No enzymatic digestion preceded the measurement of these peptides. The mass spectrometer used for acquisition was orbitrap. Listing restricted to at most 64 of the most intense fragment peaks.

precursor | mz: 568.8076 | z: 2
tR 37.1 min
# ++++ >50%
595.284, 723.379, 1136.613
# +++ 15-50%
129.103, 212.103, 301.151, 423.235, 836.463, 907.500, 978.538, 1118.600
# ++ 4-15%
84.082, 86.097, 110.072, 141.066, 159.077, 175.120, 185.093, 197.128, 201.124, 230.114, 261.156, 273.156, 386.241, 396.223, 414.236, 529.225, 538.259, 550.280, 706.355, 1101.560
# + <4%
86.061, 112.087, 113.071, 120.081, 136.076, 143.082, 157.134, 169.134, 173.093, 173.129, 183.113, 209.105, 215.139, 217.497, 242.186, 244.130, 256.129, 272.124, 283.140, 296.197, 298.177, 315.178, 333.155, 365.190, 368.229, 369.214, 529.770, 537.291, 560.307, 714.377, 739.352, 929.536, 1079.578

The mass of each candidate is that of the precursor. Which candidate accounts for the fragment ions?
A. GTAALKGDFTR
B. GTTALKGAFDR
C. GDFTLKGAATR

It is A, GTAALKGDFTR. Matched b and y ions: 14 for A, 5 for B and 2 for C.

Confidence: 0.99
Assigned peaks:
ion	m/z
imm K-NH3	84.082
imm L/I	86.097
imm R-NH3	112.087
imm F	120.081
b2-H2O	141.066
int AA	143.082
b2	159.077
int TA	173.093
y1	175.120
b3-H2O	212.103
b3	230.114
int LK	242.186
int TAA	244.130
a4	273.156
b4-H2O	283.140
b4	301.151
a5	386.241
b5-H2O	396.223
b5	414.236
y3	423.235
y4	538.259
y5	595.284
y6-NH3	706.355
b8	714.377
y6	723.379
y7	836.463
y8	907.500
y9	978.538
y10	1079.578
p	1136.613